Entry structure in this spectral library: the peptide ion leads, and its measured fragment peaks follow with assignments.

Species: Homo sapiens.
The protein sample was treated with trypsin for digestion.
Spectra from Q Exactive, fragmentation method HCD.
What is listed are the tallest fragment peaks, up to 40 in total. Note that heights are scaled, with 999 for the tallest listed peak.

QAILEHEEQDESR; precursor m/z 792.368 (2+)
110.071;460 <imm(H)>
120.080;92
129.102;68
136.075;78
154.097;99
155.081;169
158.092;79 <y1-NH3>
172.108;219 <a2>
175.119;195 <y1>
182.092;217 <b2-H2O>
199.179;45
200.103;317 <b2>
221.104;59
239.114;54 <internal-EH-CO>
245.124;43 <y2-NH3>
249.097;94 <internal-EH-H2O>
262.151;232 <y2>
267.108;135 <internal-EH>
279.134;77
295.176;79 <b3-H2O>
296.157;68 <b3-NH3>
313.187;237 <b3>
378.140;56 <internal-EHE-H2O>
391.193;195 <y3>
396.151;57 <internal-EHE>
506.217;51 <y4>
515.215;128 <y8^2>
634.276;86 <y5>
636.277;64 <y10^2>
692.819;58 <y11^2>
763.318;151 <y6>
783.362;392 <precursor-H2O^2>
783.857;999 <precursor-NH3^2>
794.023;47
892.363;238 <y7>
1029.420;355 <y8>
1140.447;48 <y9-H2O>
1158.462;237 <y9>
1271.546;209 <y10>
1384.631;59 <y11>
Probability correct: 99%